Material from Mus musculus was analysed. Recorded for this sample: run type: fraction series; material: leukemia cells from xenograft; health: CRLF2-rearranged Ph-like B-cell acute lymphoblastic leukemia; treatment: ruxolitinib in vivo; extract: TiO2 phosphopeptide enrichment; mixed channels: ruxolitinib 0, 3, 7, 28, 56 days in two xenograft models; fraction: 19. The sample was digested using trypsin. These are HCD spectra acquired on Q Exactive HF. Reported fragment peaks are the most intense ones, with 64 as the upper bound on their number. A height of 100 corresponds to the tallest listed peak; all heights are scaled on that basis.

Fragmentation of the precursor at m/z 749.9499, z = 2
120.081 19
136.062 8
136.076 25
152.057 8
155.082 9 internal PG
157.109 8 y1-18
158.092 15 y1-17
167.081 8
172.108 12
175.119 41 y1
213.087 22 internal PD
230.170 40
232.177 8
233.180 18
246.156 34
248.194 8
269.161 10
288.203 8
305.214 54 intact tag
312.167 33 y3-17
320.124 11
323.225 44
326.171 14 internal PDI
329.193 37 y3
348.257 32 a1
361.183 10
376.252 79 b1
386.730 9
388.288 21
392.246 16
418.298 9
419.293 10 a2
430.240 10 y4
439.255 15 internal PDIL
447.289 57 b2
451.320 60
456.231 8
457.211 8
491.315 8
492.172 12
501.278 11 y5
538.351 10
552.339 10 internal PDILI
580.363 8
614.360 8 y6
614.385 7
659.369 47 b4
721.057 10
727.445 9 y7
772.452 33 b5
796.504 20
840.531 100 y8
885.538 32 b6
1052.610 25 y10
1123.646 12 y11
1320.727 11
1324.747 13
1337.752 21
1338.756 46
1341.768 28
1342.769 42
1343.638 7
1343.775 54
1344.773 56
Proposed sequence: (+304.21)-AAPDILIATPGR, probability 99%
Chemical formula: C61[13C]7H116N16[15N]2O19 | Precursor mass error: +0.9 ppm | Explained intensity: 49% | Bond coverage: 9 of 11 | Neutral mass: 1497.885 Da | Residues the ladder does not order: P3-D4, P10-G11